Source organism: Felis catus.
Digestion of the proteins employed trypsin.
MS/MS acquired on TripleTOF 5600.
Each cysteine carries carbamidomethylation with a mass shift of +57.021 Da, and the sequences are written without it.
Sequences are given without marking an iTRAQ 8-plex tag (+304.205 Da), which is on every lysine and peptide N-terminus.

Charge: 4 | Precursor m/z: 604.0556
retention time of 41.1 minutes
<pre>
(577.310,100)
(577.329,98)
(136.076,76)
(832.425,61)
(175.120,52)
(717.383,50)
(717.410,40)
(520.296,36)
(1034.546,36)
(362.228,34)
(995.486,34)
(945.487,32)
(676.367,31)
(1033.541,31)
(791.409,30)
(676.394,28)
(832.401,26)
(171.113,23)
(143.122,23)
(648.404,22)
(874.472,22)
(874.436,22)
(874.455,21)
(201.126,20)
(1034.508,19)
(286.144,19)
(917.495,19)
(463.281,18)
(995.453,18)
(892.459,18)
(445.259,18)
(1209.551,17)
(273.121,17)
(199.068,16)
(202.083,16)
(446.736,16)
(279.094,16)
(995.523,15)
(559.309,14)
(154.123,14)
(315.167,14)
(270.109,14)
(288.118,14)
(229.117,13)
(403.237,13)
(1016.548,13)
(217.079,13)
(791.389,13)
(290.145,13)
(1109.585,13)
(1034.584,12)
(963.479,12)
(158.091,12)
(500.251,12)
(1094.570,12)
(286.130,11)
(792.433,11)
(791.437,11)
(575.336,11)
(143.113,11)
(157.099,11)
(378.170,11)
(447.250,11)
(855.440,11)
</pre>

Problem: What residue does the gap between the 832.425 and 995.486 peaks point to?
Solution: Taking the difference yields 163.061, in agreement with tyrosine (Y), residue mass 163.063.

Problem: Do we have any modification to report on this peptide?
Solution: The answer is no.

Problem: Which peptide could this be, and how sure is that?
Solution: {"GTGGVDTAAVADVYDISNIDR": 0.99}

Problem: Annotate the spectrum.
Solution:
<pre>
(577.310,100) ?
(577.329,98) b4
(136.076,76) immonium Y
(832.425,61) y7
(175.120,52) y1
(717.383,50) y6
(717.410,40) ?
(520.296,36) b3
(1034.546,36) b9
(362.228,34) b1
(995.486,34) y8
(945.487,32) b8-H2O
(676.367,31) ?
(1033.541,31) ?
(791.409,30) b6
(676.394,28) b5
(832.401,26) ?
(171.113,23) internal AV
(143.122,23) ?
(648.404,22) ?
(874.472,22) ?
(874.436,22) ?
(874.455,21) b7-H2O
(201.126,20) ?
(1034.508,19) ?
(286.144,19) ?
(917.495,19) ?
(463.281,18) b2
(995.453,18) ?
(892.459,18) b7
(445.259,18) ?
(1209.551,17) y10
(273.121,17) y2-NH3
(199.068,16) ?
(202.083,16) internal SN
(446.736,16) ?
(279.094,16) ?
(995.523,15) ?
(559.309,14) b4-H2O
(154.123,14) ?
(315.167,14) internal ISN
(270.109,14) internal DTA-H2O
(288.118,14) internal DTA
(229.117,13) internal DI
(403.237,13) y3
(1016.548,13) b9-H2O
(217.079,13) ?
(791.389,13) ?
(290.145,13) y2
(1109.585,13) ?
(1034.584,12) ?
(963.479,12) ?
(158.091,12) y1-NH3
(500.251,12) y4-NH3
(1094.570,12) ?
(286.130,11) ?
(792.433,11) ?
(791.437,11) ?
(575.336,11) ?
(143.113,11) ?
(157.099,11) internal GV
(378.170,11) ?
(447.250,11) ?
(855.440,11) ?
</pre>

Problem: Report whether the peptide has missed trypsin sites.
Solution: Missed cleavages: none.

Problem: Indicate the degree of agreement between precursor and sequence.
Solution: Compared with the calculated m/z (604.0592), the error amounts to -5.9 ppm.

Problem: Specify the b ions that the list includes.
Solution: b1, b2, b3, b4, b5, b6, b7 and b9.